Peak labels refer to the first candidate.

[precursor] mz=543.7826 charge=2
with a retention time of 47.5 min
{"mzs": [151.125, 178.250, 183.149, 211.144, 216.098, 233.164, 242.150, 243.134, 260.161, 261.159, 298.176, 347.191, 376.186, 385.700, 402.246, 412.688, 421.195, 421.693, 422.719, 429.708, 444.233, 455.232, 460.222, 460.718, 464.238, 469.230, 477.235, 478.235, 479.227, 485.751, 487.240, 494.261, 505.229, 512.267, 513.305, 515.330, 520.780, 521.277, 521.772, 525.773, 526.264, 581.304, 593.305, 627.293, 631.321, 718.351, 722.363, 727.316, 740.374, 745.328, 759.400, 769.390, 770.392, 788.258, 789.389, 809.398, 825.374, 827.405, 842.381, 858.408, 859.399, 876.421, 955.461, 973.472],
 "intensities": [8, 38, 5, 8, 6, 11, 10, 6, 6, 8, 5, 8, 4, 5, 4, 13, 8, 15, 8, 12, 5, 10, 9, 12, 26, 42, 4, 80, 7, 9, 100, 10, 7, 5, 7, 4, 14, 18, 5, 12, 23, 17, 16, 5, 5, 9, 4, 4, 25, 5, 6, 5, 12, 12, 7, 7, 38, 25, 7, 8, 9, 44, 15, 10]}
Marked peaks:
183.149,a2
211.144,b2
216.098,internal SQ
242.150,y2-H2O
243.134,y2-NH3
260.161,y2
298.176,b3
347.191,y3
429.708,y8-H2O(2+)
469.230,b9-H2O(2+)
477.235,y4-NH3
478.235,b9(2+)
487.240,y9(2+)
494.261,y4
593.305,b6
631.321,y5
718.351,y6
722.363,b7-H2O
740.374,b7
789.389,y7
809.398,b8-H2O
827.405,b8
858.408,y8-H2O
859.399,y8-NH3
876.421,y8
955.461,b9
973.472,y9
Suggested sequence: LPSASHFSQL, 99%
Modifications: none
Elemental formula: C49H75N13O15
Theoretical neutral mass: 1085.5506 Da
Matched intensity: 54%
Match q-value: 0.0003
Protein: Protein PRRC2C (PRRC2C, Q9Y520)
Protein positions: 2352-2361
Order not shown by the fragments: none
Probably co-isolated: FLDEPTNHL/2 at m/z 543.27, with b2 261.159, b3 376.186, b4 505.229, y5 581.304, y7 825.374

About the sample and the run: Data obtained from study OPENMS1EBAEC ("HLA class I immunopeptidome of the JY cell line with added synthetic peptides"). Source organism: Homo sapiens. Recorded for this sample: strain: JY cell line. The spectra come from peptides that were not subjected to protease digestion. Which fragmentation method? CID.